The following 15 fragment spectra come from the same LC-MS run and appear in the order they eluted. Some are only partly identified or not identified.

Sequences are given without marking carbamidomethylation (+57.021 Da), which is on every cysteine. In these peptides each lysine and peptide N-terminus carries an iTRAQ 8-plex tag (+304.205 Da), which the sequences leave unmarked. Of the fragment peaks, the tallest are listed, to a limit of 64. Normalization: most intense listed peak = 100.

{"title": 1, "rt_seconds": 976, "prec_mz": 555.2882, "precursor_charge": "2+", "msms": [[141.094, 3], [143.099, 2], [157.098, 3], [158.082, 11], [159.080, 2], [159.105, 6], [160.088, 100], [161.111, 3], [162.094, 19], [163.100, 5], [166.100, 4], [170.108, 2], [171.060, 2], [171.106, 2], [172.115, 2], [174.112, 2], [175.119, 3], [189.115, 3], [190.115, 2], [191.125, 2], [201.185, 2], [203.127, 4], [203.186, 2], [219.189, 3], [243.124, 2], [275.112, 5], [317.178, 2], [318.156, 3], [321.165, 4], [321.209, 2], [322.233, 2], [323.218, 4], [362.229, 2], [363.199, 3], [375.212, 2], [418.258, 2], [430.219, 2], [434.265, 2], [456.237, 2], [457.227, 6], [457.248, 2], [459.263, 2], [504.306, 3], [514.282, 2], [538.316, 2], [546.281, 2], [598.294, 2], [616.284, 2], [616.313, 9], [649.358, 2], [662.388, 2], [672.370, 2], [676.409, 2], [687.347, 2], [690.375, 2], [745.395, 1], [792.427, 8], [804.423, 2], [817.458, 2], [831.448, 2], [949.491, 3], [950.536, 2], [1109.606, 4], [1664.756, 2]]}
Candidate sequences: none found

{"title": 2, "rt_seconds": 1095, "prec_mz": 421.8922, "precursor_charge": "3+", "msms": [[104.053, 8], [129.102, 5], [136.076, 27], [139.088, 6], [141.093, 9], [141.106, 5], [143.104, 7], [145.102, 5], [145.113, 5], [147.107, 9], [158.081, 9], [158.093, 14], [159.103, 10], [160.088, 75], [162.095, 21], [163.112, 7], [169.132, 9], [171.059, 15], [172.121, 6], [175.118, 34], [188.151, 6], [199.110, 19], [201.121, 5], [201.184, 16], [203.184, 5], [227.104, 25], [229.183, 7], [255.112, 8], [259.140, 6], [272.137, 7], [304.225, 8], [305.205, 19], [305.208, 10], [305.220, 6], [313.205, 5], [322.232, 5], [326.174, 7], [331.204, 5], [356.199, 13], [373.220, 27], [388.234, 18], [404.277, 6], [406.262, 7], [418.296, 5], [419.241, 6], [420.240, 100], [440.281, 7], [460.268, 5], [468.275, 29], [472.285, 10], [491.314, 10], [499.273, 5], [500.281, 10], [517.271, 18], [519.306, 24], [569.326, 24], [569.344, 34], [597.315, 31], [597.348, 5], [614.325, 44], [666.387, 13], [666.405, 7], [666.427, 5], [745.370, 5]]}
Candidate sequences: {"DVMPEVNR": "very strong, 99%"}
Precursor mass error: -3.8 ppm
Labelled peaks: y1 175.12 | y3 388.23 | y4 517.27 | y4(2+) 259.14 | y5 614.33 | y6 745.37 | b1 420.24 | b2 519.31 | y1-17 158.09 | y2-17 272.14 | a2 491.31 | immonium M 104.05

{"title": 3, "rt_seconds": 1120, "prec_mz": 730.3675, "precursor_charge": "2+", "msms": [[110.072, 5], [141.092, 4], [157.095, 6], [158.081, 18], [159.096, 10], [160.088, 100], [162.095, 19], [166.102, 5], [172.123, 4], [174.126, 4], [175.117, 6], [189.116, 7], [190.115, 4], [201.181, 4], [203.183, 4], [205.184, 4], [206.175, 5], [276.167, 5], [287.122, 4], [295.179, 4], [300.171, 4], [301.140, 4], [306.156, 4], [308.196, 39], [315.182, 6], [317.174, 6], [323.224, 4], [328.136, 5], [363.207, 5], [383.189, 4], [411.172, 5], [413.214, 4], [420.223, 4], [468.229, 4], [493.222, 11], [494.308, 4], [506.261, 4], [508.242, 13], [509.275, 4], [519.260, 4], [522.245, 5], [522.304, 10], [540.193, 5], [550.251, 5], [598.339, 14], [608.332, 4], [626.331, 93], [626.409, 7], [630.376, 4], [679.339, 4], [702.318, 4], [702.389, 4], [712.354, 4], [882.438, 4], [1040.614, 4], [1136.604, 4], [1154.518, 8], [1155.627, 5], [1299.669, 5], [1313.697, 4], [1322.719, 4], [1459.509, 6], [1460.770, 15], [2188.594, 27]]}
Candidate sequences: no peptide assigned

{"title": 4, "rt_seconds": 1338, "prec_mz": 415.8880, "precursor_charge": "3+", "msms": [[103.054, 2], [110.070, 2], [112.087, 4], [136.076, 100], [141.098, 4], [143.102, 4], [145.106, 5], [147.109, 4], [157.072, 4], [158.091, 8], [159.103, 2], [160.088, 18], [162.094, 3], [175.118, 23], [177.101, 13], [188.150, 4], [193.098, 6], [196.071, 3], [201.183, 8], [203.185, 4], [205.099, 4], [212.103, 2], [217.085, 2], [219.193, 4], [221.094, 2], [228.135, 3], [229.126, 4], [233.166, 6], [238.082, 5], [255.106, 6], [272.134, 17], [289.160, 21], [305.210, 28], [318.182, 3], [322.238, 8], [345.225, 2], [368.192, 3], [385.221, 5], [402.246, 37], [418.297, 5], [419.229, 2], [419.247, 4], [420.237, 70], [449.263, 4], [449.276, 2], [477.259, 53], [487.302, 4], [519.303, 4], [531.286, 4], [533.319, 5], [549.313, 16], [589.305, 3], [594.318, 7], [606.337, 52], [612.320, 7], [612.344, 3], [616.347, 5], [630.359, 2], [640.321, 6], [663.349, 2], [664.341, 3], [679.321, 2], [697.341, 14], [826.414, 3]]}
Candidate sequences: no reliable match

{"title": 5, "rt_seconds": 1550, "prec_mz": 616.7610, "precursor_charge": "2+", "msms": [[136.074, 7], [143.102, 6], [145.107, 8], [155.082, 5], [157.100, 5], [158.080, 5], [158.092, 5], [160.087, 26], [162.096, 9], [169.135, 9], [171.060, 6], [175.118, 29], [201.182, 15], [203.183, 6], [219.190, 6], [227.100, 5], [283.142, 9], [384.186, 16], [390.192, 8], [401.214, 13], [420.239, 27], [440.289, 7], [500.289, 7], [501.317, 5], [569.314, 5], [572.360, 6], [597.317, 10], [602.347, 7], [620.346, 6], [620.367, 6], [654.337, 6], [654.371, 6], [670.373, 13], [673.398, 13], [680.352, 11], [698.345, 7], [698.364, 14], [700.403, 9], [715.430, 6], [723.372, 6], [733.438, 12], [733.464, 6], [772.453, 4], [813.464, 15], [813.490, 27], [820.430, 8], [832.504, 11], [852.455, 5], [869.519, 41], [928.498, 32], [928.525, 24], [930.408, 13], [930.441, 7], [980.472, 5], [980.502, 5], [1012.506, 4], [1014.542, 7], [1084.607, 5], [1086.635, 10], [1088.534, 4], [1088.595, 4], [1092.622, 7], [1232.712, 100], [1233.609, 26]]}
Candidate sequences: none found

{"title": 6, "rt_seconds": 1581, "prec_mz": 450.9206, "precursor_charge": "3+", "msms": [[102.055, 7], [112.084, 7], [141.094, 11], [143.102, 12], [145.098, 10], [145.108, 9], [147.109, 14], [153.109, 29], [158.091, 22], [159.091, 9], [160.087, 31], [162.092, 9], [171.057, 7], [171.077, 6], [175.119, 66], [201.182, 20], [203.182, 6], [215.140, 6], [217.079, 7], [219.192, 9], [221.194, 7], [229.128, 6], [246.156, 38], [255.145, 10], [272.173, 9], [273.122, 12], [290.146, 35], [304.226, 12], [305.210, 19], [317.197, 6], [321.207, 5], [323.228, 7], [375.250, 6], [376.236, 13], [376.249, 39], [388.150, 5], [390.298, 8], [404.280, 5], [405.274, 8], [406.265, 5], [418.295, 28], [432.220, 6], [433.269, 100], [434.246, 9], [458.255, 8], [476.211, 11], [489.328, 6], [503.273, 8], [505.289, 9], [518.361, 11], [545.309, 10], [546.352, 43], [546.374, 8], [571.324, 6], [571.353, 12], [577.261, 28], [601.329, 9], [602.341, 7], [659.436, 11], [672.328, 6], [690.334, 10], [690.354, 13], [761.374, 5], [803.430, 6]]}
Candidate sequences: unassigned

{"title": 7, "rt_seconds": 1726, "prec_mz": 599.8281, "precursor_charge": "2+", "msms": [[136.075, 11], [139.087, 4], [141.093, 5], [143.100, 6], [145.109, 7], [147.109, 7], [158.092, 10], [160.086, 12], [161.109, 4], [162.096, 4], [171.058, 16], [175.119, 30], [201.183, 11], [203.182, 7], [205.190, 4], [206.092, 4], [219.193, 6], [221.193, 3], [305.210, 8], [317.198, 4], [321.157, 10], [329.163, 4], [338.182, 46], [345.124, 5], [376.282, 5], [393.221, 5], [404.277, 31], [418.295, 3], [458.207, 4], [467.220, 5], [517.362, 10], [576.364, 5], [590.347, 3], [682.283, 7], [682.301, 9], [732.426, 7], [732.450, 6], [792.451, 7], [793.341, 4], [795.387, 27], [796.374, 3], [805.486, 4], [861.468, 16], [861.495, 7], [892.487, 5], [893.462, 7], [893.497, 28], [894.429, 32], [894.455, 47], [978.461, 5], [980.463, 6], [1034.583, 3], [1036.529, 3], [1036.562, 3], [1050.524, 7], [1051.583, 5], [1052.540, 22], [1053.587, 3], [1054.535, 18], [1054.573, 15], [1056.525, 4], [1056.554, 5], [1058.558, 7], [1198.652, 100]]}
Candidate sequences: unidentified

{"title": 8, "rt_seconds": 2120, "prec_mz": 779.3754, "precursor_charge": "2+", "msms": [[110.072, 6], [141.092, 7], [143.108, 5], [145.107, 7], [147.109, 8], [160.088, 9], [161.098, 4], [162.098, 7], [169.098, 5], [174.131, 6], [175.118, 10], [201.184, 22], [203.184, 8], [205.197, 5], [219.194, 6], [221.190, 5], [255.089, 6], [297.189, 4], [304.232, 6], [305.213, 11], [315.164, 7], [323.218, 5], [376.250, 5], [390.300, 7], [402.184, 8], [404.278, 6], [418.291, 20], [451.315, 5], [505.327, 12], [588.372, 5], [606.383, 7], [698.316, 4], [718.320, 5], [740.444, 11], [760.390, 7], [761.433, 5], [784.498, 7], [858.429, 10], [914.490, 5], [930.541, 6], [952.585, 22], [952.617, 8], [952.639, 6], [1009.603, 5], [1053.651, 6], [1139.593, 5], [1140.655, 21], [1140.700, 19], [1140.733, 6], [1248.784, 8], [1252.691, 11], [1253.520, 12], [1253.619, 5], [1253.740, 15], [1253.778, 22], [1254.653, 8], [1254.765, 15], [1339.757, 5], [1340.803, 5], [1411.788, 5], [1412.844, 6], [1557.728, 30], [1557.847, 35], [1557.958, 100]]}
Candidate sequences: no confident match

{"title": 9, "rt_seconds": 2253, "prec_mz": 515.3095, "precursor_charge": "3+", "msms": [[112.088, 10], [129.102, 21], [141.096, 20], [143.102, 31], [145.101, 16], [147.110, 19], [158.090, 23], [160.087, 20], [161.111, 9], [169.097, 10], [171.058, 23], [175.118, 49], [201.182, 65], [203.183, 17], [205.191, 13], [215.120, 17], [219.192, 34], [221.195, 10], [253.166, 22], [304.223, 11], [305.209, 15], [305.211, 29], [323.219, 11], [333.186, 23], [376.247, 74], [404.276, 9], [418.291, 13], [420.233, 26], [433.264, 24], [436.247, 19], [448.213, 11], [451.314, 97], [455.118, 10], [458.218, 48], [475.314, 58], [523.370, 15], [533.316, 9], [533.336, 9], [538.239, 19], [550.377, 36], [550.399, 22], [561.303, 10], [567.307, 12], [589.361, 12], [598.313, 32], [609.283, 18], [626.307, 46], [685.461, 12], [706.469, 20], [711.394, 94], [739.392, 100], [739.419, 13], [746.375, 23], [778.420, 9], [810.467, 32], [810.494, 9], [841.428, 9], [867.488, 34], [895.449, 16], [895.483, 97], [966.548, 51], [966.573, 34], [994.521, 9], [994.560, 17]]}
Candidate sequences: {"AVPLINAIDTGR": "strong, 85%", "another sequence or form": "very weak, 15%"}
Precursor mass error: +2.0 ppm
Labelled peaks: y1 175.12 | y3 333.19 | y4 448.21 | y5 561.30 | y7 746.38 | b1 376.25 | b2 475.31 | b4 685.46 | y1-17 158.09 | immonium R-17 112.09 | whole tag 305.21

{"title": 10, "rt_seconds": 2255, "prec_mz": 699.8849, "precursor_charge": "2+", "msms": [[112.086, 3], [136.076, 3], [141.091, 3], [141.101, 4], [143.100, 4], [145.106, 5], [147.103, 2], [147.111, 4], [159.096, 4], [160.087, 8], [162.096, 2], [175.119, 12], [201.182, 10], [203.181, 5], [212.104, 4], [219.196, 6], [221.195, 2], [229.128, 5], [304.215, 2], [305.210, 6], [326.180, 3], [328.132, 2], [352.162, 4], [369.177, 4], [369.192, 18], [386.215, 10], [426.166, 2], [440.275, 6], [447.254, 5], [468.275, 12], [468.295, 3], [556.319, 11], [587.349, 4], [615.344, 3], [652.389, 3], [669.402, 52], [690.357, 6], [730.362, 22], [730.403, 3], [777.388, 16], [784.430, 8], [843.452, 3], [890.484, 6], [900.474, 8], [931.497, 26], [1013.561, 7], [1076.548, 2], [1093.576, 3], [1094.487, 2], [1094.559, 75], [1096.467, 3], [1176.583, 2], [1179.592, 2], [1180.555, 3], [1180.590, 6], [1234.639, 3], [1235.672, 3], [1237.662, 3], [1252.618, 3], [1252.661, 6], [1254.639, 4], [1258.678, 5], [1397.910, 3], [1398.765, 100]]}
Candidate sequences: {"YFDLGLPNR": "very strong, 99%"}
Precursor mass error: -4.1 ppm
Labelled peaks: y1 175.12 | y3 386.22 | y5 556.32 | y6 669.40 | y7 784.43 | y8 931.50 | b1 468.28 | b2 615.34 | b3 730.36 | b4 843.45 | b5 900.47 | b6 1013.56 | y3-17 369.19 | a1 440.28 | a2 587.35 | precursor 1398.77 | immonium R-17 112.09 | immonium Y 136.08 | whole tag 305.21

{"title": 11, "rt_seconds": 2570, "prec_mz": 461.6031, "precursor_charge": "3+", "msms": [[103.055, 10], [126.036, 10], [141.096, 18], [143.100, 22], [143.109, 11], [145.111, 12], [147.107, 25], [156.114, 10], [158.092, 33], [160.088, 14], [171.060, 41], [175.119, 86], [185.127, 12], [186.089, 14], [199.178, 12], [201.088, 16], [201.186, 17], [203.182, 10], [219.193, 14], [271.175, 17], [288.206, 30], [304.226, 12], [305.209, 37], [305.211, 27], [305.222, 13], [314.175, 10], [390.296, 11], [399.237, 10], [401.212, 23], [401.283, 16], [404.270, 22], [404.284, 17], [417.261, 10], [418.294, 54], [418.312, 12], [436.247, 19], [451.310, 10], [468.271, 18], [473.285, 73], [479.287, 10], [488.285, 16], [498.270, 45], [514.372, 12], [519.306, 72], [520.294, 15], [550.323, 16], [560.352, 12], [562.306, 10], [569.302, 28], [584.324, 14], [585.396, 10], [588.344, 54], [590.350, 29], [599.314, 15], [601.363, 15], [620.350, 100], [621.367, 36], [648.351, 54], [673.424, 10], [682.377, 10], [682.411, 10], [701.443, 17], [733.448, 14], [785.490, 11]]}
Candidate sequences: no peptide assigned

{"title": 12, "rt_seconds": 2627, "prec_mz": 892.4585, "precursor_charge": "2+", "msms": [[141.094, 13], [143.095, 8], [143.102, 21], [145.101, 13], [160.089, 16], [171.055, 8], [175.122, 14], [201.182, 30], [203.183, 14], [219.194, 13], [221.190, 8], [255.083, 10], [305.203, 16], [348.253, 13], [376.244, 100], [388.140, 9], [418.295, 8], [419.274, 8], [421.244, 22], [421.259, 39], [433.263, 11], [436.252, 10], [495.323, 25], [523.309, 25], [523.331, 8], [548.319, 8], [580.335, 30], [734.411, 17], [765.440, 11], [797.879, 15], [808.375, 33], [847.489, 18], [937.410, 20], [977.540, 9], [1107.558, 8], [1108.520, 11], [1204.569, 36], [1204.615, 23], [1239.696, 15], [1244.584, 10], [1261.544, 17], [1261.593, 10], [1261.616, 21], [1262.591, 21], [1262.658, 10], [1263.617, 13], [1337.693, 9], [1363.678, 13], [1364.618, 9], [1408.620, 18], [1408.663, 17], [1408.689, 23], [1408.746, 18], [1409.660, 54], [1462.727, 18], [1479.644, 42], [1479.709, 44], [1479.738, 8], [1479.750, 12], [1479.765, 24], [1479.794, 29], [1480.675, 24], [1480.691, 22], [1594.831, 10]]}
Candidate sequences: unidentified

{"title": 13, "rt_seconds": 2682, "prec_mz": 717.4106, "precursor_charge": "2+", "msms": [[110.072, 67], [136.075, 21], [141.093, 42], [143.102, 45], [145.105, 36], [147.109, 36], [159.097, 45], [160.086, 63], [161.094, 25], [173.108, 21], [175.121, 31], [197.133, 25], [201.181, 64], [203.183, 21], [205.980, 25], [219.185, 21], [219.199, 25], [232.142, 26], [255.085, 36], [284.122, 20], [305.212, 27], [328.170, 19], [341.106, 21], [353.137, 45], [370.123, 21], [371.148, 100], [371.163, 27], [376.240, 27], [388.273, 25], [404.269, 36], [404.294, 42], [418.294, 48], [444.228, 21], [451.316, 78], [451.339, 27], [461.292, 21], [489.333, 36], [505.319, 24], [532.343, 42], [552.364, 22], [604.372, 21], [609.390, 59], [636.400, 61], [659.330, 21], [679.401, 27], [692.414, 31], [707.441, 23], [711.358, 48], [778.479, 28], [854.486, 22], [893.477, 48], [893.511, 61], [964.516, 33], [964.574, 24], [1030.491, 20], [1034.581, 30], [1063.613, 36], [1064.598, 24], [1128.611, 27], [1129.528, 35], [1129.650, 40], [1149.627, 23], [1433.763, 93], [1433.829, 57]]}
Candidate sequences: not identified

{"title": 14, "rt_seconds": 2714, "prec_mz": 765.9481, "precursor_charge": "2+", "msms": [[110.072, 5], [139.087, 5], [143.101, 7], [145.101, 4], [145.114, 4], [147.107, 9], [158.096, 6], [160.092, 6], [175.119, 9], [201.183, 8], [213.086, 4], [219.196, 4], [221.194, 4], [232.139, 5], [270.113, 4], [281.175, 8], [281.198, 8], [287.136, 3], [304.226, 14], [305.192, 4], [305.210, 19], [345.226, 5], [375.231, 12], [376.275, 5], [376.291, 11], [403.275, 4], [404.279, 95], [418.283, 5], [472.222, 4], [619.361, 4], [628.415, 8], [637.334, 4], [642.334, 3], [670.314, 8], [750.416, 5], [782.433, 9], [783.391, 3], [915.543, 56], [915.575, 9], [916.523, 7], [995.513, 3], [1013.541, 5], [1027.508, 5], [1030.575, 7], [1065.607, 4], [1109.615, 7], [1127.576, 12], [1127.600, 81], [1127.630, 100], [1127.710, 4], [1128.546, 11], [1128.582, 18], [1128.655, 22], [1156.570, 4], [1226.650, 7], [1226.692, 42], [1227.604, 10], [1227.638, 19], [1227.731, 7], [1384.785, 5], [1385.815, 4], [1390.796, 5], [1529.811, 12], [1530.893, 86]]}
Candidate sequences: {"VPDGMVGLIIGR": "very strong, 99%"}
Precursor mass error: -5.9 ppm
Labelled peaks: y1 175.12 | y2 232.14 | y3 345.23 | y6 628.42 | y9 915.54 | y10 1030.58 | y11 1127.63 | b1 404.28 | y10-17 1013.54 | y11-18 1109.62 | a1 376.29 | precursor 1530.89 | whole tag 305.21

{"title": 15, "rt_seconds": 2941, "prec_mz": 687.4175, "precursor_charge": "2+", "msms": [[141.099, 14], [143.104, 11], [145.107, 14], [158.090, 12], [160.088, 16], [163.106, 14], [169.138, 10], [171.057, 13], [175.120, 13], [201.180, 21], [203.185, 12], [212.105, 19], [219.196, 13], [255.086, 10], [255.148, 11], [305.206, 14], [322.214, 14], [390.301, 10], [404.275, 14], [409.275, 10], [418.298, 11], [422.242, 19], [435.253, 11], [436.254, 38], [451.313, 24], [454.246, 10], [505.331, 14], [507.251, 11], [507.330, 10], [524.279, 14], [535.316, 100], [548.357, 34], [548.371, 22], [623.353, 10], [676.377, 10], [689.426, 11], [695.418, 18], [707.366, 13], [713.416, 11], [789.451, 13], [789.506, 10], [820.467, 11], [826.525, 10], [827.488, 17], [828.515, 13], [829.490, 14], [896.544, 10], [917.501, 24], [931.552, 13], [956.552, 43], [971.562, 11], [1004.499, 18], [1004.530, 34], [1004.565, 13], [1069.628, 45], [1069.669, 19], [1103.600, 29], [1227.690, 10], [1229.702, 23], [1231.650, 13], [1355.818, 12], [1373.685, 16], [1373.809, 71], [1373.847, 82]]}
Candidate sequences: {"IEELLSLPR": "weak, 55%", "LSPEELLLR": "very weak, 10%", "LEETLPVIR": "very weak, 5%", "another sequence or form": "very weak, 30%"}
Another sequence also explains some of the peaks.
Labelled peaks, taking the likeliest candidate: y1 175.12 | y7 827.49 | y8 956.55 | b1 418.30 | b3 676.38 | b4 789.45 | y1-17 158.09 | y2-17 255.15 | b6-18 971.56 | a1 390.30

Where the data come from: Sampled organism(s): Mus musculus. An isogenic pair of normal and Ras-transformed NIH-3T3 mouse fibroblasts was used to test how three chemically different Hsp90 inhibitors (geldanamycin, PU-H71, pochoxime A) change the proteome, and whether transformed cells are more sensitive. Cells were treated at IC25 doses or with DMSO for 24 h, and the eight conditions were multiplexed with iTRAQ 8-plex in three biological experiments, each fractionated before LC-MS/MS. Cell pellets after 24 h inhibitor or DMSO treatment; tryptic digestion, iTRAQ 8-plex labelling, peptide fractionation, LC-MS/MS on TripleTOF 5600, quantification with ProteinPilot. Enzymatic digestion was performed using trypsin. Instrument of acquisition: TripleTOF 5600.